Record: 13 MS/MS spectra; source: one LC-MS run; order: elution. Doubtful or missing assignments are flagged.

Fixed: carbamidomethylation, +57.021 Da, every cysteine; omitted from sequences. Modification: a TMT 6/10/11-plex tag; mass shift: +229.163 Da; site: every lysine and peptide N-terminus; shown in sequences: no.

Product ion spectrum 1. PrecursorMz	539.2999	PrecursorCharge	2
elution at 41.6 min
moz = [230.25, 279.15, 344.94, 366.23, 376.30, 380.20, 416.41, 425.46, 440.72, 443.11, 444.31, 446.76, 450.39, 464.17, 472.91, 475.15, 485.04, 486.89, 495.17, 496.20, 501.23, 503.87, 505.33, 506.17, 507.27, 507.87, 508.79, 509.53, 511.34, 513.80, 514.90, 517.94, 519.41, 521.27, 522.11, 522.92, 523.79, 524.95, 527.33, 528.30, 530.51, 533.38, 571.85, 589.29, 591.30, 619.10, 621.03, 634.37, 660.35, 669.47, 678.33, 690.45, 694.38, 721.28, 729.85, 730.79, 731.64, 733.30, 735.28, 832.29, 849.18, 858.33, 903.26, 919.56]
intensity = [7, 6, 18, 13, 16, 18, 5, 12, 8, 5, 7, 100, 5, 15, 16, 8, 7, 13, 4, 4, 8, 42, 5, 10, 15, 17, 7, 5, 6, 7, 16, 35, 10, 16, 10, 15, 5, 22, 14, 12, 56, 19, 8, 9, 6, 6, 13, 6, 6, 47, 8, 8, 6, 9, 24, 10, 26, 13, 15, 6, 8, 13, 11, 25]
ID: DVFSGPAR
Match probability: 90%
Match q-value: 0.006
Protein: von Willebrand factor A domain-containing protein 5B2 (VWA5B2, Q8N398)
Marked peaks: 486.89 = y5, 733.30 = y7, 344.94 = b1, 591.30 = b3, 678.33 = b4, 735.28 = b5, 832.29 = b6, 903.26 = b7, 660.35 = b4-H2O, 530.51 = prec-H2O 2+

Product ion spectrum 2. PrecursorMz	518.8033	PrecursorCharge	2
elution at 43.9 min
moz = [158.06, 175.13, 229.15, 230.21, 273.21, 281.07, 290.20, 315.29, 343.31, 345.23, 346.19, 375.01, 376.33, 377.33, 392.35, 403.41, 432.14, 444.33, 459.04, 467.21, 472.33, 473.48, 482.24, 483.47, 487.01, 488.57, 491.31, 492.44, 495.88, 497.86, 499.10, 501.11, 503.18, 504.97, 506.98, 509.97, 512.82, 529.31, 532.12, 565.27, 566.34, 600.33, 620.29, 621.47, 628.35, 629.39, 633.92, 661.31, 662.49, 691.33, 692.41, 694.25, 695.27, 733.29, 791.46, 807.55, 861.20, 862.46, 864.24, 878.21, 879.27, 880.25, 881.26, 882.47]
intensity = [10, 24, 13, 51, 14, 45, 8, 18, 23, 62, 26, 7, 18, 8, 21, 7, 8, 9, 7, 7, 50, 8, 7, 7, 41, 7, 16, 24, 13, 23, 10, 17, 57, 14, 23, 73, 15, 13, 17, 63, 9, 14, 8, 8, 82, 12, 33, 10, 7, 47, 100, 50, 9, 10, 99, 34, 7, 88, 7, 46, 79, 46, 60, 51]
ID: IEGVYAR
Match probability: 85%
Marked peaks: 175.13 = y1, 565.27 = y5, 694.25 = y6, 343.31 = b1, 472.33 = b2, 529.31 = b3, 628.35 = b4, 791.46 = b5, 862.46 = b6, 158.06 = y1-NH3, 229.15 = y2-NH3, 315.29 = a1, 444.33 = a2, 600.33 = a4, 509.97 = prec-H2O 2+, 473.48 = b2 isotope, 566.34 = y5 isotope, 629.39 = b4 isotope, 695.27 = y6 isotope

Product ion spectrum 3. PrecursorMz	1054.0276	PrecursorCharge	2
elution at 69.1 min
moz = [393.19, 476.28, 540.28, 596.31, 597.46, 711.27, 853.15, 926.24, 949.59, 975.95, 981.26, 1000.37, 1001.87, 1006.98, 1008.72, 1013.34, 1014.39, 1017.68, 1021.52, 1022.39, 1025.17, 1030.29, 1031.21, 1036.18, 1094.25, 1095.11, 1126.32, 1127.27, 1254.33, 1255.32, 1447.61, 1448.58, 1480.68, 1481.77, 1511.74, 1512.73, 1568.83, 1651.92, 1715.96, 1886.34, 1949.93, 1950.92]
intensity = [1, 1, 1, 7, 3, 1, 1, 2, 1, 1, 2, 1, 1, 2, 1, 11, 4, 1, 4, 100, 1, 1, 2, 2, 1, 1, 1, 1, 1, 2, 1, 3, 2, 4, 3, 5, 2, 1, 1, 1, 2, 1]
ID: YM(+15.99)SPEQISSQDYGK
Match probability: 90%
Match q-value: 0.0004
Protein: Interferon-induced, double-stranded RNA-activated protein kinase (EIF2AK2, P19525)
Marked peaks: 596.31 = y3, 711.27 = y4, 1013.34 = y7, 1480.68 = y11, 1511.74 = b11, 597.46 = y3 isotope, 1014.39 = y7 isotope

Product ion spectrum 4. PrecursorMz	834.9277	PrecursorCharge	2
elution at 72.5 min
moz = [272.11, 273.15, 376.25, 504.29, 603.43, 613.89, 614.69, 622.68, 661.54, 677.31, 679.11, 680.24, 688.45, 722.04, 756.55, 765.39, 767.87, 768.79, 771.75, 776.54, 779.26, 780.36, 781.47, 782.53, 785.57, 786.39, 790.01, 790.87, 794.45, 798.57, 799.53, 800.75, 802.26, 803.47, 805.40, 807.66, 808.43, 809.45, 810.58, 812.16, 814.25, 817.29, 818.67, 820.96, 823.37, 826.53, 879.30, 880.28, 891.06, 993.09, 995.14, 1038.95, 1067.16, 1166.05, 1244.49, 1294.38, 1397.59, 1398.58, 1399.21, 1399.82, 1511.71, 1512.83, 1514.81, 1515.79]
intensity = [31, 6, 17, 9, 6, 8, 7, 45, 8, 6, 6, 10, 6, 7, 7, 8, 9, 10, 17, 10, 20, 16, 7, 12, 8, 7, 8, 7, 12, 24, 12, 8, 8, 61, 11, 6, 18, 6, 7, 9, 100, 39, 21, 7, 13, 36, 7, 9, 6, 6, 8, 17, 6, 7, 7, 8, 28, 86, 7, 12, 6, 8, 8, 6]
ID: unassigned

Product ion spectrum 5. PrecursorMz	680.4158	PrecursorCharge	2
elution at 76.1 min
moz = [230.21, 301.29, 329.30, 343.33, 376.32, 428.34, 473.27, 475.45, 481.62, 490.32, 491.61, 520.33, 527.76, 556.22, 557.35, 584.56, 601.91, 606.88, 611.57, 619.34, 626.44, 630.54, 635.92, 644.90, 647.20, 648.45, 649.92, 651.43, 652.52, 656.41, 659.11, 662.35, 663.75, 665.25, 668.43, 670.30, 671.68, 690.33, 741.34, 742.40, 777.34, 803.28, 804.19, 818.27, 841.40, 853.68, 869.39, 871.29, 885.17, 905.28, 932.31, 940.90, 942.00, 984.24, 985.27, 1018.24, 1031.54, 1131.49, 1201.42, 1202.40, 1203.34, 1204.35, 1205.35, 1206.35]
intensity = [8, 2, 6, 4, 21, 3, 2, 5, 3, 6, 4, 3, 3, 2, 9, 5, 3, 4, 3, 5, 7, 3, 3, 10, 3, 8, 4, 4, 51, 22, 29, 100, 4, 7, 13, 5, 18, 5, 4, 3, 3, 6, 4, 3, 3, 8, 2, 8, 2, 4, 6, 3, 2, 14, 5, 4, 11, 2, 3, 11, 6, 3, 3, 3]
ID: VVELAQDK
Match probability: 95%
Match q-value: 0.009
Protein: Ras and Rab interactor 3 (RIN3, Q8TB24)
Marked peaks: 376.32 = y1, 619.34 = y3, 690.33 = y4, 1031.54 = y7, 329.30 = b1, 428.34 = b2, 557.35 = b3, 670.30 = b4, 741.34 = b5, 869.39 = b6, 984.24 = b7, 473.27 = y2-H2O, 652.52 = b4-H2O, 301.29 = a1, 671.68 = prec-H2O 2+, 985.27 = b7 isotope

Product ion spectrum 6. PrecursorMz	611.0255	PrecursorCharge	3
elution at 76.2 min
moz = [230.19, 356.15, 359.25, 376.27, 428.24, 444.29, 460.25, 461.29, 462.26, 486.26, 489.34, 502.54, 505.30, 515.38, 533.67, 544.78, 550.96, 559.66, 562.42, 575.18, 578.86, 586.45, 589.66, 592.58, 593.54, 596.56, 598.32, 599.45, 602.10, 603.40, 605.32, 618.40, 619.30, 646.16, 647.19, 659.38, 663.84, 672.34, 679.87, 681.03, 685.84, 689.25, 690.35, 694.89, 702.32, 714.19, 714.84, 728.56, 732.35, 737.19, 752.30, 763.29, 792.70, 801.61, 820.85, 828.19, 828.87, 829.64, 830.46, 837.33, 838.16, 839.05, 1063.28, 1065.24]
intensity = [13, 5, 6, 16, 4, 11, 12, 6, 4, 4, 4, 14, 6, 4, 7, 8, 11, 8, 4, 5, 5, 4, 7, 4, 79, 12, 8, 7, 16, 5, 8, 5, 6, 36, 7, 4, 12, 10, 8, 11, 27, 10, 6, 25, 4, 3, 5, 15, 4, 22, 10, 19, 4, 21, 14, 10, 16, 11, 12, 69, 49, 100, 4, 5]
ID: no confident match

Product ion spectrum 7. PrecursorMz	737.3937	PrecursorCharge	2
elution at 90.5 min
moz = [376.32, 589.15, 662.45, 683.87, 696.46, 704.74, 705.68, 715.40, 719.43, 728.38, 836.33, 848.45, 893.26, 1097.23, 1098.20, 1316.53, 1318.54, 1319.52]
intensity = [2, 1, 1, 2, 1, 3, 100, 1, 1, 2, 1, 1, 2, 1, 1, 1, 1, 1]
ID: M(+15.99)GFGPFSEK
Match probability: 90%
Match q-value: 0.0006
Protein: Fibronectin type-III domain-containing protein 3A (FNDC3A, Q9Y2H6)
Marked peaks: 376.32 = y1, 893.26 = y6

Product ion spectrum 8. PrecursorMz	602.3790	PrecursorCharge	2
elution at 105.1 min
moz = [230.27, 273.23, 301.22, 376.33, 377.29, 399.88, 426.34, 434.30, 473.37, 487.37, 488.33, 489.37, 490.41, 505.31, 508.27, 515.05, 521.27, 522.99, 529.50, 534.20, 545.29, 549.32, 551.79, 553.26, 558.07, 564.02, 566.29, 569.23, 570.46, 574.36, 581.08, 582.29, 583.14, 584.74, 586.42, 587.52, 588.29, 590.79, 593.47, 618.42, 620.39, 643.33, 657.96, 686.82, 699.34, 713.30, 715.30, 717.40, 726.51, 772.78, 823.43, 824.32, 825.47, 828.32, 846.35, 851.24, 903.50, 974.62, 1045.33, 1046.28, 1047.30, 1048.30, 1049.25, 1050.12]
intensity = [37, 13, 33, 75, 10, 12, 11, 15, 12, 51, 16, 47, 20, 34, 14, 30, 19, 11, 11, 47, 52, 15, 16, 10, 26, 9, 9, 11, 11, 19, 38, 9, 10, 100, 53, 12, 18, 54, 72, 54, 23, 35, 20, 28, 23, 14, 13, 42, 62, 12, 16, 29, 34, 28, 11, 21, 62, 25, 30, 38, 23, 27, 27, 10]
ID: none found

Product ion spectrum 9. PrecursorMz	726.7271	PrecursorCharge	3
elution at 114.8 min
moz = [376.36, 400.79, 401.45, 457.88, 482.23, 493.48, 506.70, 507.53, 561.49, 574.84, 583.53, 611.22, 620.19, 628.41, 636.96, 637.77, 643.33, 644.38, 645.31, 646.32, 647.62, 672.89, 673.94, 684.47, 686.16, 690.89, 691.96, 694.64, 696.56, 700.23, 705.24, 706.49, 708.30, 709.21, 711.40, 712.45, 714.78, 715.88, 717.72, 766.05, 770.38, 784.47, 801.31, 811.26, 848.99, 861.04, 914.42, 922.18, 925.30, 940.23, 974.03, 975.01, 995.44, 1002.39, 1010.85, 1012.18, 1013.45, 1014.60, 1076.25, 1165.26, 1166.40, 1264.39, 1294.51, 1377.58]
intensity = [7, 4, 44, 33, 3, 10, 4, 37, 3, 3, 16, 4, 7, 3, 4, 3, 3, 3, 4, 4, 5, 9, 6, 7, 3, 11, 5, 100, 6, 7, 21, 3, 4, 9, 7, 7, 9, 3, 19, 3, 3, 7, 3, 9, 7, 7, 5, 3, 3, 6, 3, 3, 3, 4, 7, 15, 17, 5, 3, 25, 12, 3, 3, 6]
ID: VKDIVPQEAEEFCR
Match probability: 99%
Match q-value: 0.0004
Protein: Teneurin-4 (TENM4, Q6N022)
Marked peaks: 482.23 = y3, 811.26 = y6, 940.23 = y7, 1165.26 = y9, 583.53 = y9 2+, 1264.39 = y10, 1377.58 = y11, 925.30 = y13 2+, 801.31 = b3, 401.45 = b3 2+, 914.42 = b4, 457.88 = b4 2+, 1013.45 = b5, 507.53 = b5 2+, 684.47 = b8 2+, 848.99 = b11 2+, 1002.39 = b13 2+, 995.44 = b5-H2O, 1014.60 = b5 isotope, 1166.40 = y9 isotope

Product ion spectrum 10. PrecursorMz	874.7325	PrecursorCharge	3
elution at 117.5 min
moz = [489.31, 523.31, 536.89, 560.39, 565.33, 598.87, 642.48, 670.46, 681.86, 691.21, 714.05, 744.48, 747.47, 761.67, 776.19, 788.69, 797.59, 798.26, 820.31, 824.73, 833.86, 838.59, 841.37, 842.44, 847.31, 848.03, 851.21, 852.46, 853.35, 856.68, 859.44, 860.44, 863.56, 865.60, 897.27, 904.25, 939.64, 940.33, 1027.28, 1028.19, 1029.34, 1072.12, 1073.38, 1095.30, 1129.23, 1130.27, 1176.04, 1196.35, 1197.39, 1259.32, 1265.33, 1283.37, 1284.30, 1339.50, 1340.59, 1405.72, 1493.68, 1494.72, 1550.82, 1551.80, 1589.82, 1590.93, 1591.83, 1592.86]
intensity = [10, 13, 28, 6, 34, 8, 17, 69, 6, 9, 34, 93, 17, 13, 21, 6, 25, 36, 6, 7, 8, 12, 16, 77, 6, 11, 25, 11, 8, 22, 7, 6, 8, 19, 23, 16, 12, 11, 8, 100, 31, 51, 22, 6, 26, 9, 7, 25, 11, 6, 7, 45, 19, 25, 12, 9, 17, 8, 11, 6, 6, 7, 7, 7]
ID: SSFCGEMPASPLGPACPSAGCPR
Match probability: 90%
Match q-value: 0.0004
Protein: Solute carrier family 15 member 3 (SLC15A3, Q8IY34)
Marked peaks: 744.48 = y7, 904.25 = y8, 1072.12 = y10, 536.89 = y10 2+, 1129.23 = y11, 565.33 = y11 2+, 1339.50 = y13, 670.46 = y13 2+, 714.05 = y14 2+, 798.26 = y16 2+, 863.56 = y17 2+, 897.27 = b6, 1028.19 = b7, 1196.35 = b9, 1283.37 = b10, 691.21 = b11 2+, 1493.68 = b12, 747.47 = b12 2+, 776.19 = b13 2+, 824.73 = b14 2+, 939.64 = b16 2+, 1176.04 = b21 2+, 788.69 = y16-H2O 2+, 1027.28 = y20-H2O 2+, 1265.33 = b10-H2O, 681.86 = b11-H2O 2+, 1029.34 = b7 isotope, 1130.27 = y11 isotope, 1197.39 = b9 isotope, 1284.30 = b10 isotope, 1340.59 = y13 isotope, 1494.72 = b12 isotope

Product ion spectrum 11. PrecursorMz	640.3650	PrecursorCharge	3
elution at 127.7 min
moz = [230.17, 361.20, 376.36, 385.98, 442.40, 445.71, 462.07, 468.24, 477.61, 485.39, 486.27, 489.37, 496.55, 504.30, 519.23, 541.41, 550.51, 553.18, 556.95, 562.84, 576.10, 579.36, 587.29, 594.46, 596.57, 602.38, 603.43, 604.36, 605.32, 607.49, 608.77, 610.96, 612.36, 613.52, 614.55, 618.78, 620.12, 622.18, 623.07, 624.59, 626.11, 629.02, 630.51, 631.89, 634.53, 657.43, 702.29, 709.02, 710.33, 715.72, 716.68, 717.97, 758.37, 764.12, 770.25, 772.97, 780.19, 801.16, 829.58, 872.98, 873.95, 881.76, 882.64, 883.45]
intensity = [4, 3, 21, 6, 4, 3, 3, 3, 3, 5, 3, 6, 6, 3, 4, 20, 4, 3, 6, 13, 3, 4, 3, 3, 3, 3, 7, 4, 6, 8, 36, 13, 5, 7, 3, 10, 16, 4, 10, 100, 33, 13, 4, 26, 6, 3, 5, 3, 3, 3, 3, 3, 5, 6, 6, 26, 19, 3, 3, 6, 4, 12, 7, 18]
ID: unknown

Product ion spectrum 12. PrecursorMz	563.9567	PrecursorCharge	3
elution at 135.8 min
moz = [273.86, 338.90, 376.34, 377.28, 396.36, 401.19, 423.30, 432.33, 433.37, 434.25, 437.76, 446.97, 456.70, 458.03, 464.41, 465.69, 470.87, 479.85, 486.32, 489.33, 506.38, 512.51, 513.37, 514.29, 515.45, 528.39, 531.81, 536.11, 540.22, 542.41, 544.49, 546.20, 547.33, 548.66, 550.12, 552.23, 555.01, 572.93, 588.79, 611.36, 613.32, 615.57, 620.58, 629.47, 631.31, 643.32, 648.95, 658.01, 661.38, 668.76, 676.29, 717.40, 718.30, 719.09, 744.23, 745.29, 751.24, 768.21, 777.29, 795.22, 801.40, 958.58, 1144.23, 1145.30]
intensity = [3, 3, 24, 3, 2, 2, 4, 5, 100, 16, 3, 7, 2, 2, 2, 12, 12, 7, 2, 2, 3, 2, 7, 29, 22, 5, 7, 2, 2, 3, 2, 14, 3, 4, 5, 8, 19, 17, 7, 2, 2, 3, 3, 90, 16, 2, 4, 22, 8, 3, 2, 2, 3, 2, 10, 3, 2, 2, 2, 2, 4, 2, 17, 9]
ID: none found

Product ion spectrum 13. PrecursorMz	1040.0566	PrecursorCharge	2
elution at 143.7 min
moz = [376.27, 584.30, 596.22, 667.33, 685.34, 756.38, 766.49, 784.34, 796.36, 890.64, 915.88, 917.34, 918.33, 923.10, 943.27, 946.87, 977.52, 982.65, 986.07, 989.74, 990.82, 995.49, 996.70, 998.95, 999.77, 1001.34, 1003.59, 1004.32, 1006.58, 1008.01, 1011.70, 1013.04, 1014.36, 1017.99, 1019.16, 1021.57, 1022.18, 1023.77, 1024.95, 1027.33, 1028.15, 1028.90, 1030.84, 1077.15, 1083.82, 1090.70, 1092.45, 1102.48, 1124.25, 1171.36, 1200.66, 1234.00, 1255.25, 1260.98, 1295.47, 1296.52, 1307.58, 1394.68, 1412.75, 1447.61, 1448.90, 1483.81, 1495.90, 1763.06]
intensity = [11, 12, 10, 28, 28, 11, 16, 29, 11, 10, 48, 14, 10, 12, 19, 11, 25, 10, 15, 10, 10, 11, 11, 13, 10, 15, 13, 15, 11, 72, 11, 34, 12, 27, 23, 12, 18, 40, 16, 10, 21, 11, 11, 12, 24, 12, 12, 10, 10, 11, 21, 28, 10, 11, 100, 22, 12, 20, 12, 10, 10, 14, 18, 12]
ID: SGPLTVPSWEEAPQVPR
Match probability: 90%
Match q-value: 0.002
Protein: Centrobin (CNTROB, Q8N137)
Marked peaks: 596.22 = y5, 796.36 = y7, 1295.47 = y11, 1394.68 = y12, 1495.90 = y13, 1763.06 = y16, 584.30 = b4, 685.34 = b5, 784.34 = b6, 1412.75 = b11, 1483.81 = b12, 766.49 = b6-H2O, 756.38 = a6, 667.33 = y6 or b5-H2O, 1030.84 = prec-H2O 2+, 1296.52 = y11 isotope

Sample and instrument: The sample was prepared from Homo sapiens. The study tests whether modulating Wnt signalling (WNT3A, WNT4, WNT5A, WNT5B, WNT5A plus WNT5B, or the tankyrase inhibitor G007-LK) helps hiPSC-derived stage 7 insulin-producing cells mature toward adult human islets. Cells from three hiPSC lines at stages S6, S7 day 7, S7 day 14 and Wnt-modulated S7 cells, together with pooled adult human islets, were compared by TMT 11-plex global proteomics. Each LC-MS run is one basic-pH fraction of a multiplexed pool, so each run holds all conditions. The proteins had been digested by trypsin. Note that the data were acquired on Orbitrap Fusion with CID fragmentation. Fragment m/z values are accurate only to about 0.5.